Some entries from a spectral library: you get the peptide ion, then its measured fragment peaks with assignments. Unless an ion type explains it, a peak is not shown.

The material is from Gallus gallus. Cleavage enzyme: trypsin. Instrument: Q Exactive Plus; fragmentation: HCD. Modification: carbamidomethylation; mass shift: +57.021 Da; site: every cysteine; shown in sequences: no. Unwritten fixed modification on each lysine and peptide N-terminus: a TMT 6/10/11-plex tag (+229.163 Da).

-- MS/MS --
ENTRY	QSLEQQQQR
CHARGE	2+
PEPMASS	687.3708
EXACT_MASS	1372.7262
m/z	int	Annotation
101.072	342	immonium Q
158.093	205	y1-NH3
175.119	923	y1
230.171	934	tag ion
257.124	152	internal QQ
286.152	222	y2-NH3
303.178	164	y2
330.236	355	a1
358.229	864	b1
414.209	97	y3-NH3
445.261	480	b2
530.348	182	a3
558.348	644	b3
678.365	358	p-H2O++
678.857	589	p-NH3++
815.450	585	b5
816.403	293	y6
929.478	256	y7
943.501	484	b6
1016.513	1000	y8
1071.561	266	b7
Certainty: 99%

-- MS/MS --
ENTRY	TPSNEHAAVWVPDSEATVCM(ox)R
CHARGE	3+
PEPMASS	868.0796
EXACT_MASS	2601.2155
m/z	int	Annotation
110.071	329	immonium H
175.118	40	y1
230.169	121	tag ion
331.216	54	b1
439.715	38	b6-NH3++
448.226	563	b6++
483.745	656	b7++
519.264	1000	b8++
568.798	451	b9++
629.342	49	b4
661.834	60	b10++
689.341	34	y6-CH4SO
711.368	78	b11++
730.393	35	a5
758.385	253	b5
905.408	138	y8-CH4SO
969.407	36	y8
1117.492	482	y10-CH4SO
1181.497	189	y10
1216.563	75	y11-CH4SO
1402.635	65	y12-CH4SO
1403.632	68	y12-CH4SO isotope
Certainty: 99%

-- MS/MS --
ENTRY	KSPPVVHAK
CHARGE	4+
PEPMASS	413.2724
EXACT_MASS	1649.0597
m/z	int	Annotation
110.071	1000	immonium H
181.108	45	internal HA-CO
209.103	43	internal HA
230.170	177	tag ion
292.688	276	y3++
328.727	56	b2-H2O++
337.732	569	b2++
342.222	39	y4++
376.274	326	y1
377.251	24	b3-H2O++
386.259	129	b3++
434.785	65	b4++
447.312	758	y2
484.319	944	b5++
533.854	364	b6++
584.371	188	y3
674.465	28	b2
683.438	46	y4
967.626	50	b5
Certainty: 99%

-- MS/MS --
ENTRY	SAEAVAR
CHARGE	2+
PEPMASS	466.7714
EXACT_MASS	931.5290
m/z	int	Annotation
112.087	164	immonium R-NH3
158.092	233	y1-NH3
175.119	1000	y1
201.087	43	internal AE
229.129	235	y2-NH3
230.170	334	tag ion
246.156	50	y2
289.208	41	a1
317.202	87	b1
345.223	47	y3
388.238	85	b2
416.261	249	y4
457.766	127	p-H2O++
489.287	56	a3
517.283	409	b3
560.325	92	a4
588.318	901	b4
616.340	104	y6
659.392	84	a5
687.386	499	b5
Certainty: 99%

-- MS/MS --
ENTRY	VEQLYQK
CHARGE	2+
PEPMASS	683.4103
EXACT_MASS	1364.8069
m/z	int	Annotation
136.076	96	immonium Y
230.170	1000	tag ion
301.243	218	a1
329.238	260	b1
376.275	426	y1
430.287	69	a2
458.280	292	b2
487.309	65	y2-NH3
504.333	202	y2
586.337	300	b3
667.394	228	y3
671.428	51	a4
674.893	122	p-NH3++
699.423	288	b4
780.482	139	y4
862.485	148	b5
891.511	49	y5-NH3
908.536	152	y5
990.545	113	b6
1037.579	220	y6
Certainty: 99%

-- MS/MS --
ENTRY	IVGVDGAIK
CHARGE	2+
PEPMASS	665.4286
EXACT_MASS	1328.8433
m/z	int	Annotation
230.170	1000	tag ion
315.259	142	a1
343.254	207	b1
376.275	440	y1
442.322	75	b2
617.417	125	y4
713.439	87	b5
888.532	85	y7
987.603	78	y8
Certainty: 99%